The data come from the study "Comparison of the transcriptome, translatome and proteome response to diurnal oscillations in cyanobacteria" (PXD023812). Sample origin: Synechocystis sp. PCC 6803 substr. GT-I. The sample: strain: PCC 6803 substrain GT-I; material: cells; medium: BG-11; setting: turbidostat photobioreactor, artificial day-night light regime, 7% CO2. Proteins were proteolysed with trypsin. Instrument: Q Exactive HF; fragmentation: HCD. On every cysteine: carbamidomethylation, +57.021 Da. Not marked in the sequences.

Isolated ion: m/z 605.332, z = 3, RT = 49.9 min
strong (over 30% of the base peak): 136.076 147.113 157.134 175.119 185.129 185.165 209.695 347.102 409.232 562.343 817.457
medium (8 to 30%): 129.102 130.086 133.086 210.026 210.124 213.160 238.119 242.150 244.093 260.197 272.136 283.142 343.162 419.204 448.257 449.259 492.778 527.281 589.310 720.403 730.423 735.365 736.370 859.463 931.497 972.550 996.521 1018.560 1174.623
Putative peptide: ALGADVISGVNPGQQFIK
Conf.: 0.99
Modifications: none
Backbone bonds with an ion: 9 of 17
Species: Synechocystis sp.
Peak identities:
129.102	y1-H2O
130.086	y1-NH3
147.113	y1
157.134	a2
185.129	b2
185.165	internal-VI-CO
213.160	internal-VI
242.150	b3
244.093	internal-GAD
260.197	y2
283.142	internal-PGQ
343.162	internal-GADV
409.232	y7^2
527.281	b6
720.403	y6
817.457	y7
931.497	y8
1174.623	y11